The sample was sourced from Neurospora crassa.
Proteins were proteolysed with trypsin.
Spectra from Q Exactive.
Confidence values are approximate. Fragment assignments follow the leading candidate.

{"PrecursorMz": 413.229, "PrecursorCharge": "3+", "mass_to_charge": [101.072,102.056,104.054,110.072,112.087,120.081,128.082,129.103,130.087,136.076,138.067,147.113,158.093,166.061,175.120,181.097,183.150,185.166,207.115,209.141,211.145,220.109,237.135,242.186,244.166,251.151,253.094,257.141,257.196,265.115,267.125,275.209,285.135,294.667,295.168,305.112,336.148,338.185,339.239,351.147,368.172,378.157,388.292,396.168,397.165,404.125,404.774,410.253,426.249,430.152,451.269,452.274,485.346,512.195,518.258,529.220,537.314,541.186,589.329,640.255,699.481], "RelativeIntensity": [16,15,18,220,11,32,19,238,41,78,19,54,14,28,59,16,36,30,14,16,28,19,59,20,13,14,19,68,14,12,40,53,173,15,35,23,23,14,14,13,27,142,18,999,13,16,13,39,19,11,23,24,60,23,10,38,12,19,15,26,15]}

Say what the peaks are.
147.113 y1+; 275.209 y2+; 388.292 y3+; 485.346 y4+; 237.135 b2+; 397.165 b3+; 512.195 b4+; 640.255 b5+; 129.103 y1-H2O+; 130.087 y1-NH3+; 257.196 y2-H2O+; 368.172 b6-H2O++; 209.141 a2+; 101.072 Imm-Q; 110.072 Imm-H

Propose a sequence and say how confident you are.
VHC(cam)DQLPLKK
ID confidence: 99%

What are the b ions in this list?
b2, b3, b4 and b5.

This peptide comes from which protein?
Cell wall biogenesis protein phosphatase Ssd1 (gul-1, Q1K842), residues 1156 to 1165.

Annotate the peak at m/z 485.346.
That peak, m/z 485.346, is y4+: the last 4 residues (PLKK), charge 1+.